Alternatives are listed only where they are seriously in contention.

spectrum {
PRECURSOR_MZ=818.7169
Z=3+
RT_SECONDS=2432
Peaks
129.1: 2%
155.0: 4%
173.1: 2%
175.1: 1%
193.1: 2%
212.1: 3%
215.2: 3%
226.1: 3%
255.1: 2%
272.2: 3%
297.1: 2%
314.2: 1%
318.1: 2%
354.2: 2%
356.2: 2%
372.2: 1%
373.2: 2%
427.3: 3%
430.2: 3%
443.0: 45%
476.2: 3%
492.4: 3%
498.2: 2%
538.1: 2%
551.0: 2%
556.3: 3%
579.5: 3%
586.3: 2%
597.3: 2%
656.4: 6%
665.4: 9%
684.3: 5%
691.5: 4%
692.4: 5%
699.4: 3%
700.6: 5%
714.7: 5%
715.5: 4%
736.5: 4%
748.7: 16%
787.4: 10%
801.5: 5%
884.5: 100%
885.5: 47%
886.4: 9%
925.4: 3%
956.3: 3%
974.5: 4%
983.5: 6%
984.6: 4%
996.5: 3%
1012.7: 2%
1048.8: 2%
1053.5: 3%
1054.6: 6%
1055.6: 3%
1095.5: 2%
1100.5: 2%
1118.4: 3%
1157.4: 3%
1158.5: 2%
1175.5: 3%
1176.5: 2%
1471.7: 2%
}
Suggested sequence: VDCTGPGSGAEGSGPGAAVPGGSGVGTPR
Confidence in the match: secure
Not ruled out: none in contention
Modified residues: none | Precursor mass error: +1.9 ppm | Intensity explained: 69% | From protein: TATA-box binding protein associated factor 4 (Taf4, E9QAP7) | Order not shown by the fragments: V1-D2, T4-G5, P6-E11, G12-S13, P15-G16, G21-S23, G24-V25
Peak labels:
y1	175.1
b2	215.2
y2	272.2
b3	318.1
y3	373.2
y4	430.2
y10++	443.0
b5	476.2
y11++	492.4
y6	586.3
b16++	665.4
b18++	736.5
y9	787.4
y10	884.5
y10 isotope	885.5
b11-H2O	956.3
b11	974.5
y11	983.5
y11 isotope	984.6
y12	1054.6
y12 isotope	1055.6
b13	1118.4
b14-H2O	1157.4
b14-H2O isotope	1158.5
b14	1175.5
b14 isotope	1176.5
b18	1471.7

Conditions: The sample analysed here came from Mus musculus. Conditions of this sample: strain: TX1072 female embryonic stem cell line or derived clone; material: embryonic stem cell nuclear extract; extract: anti-FLAG immunoprecipitation, on-bead digest. The proteins underwent trypsin digestion. Data were collected with HCD fragmentation on Orbitrap Fusion. Fragment tolerance: 0.5 m/z.